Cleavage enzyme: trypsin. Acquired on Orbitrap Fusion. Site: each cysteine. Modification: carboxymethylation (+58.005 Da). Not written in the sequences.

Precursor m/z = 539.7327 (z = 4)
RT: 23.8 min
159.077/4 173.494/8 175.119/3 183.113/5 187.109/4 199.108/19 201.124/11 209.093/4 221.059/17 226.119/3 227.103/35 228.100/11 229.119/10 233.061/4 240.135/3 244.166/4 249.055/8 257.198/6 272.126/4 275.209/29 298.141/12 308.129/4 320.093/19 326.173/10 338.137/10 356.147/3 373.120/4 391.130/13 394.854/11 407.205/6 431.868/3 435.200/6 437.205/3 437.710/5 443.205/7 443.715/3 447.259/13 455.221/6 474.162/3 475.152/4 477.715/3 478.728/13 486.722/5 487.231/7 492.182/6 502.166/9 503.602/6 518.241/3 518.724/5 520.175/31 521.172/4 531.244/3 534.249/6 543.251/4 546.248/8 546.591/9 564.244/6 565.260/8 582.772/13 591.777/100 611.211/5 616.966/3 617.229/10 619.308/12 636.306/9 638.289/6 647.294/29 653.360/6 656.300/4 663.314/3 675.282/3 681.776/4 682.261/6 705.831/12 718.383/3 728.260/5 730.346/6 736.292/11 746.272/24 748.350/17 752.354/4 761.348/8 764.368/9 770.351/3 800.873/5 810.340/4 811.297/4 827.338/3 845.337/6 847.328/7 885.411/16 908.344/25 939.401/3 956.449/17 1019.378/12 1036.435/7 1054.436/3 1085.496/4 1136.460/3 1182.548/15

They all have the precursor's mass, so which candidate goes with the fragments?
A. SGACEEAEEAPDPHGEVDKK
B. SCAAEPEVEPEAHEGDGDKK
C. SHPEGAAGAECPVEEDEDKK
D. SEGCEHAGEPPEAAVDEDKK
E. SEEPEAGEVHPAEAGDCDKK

SCAAEPEVEPEAHEGDGDKK, choice B.

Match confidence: very high
Fragment annotation:
275.21	y2
447.26	y4
619.31	y6
748.35	y7
885.41	y8
443.21	y8²⁺
956.45	y9
478.73	y9²⁺
1085.50	y10
543.25	y10²⁺
1182.55	y11
591.78	y11²⁺
394.85	y11³⁺
656.30	y12²⁺
705.83	y13²⁺
770.35	y14²⁺
546.25	y15³⁺
249.06	b2
320.09	b3
391.13	b4
520.18	b5
617.23	b6
746.27	b7
845.34	b8
257.20	y2-H2O
187.11	y3-NH3²⁺
730.35	y7-H2O
534.25	y10-H2O²⁺
582.77	y11-H2O²⁺
647.29	y12-H2O²⁺
761.35	y14-H2O²⁺
373.12	b4-H2O
502.17	b5-H2O
728.26	b7-H2O
827.34	b8-H2O
221.06	a2
492.18	a5
199.11	EP-CO internal
201.12	EV-CO internal
209.09	EP-H2O internal
227.10	EP internal
229.12	EV internal
233.06	CA internal
272.13	AAE internal
298.14	AEP internal
326.17	PEV internal
338.14	EPE-H2O internal
356.15	EPE internal
435.20	PEAH internal
564.24	PEAHE internal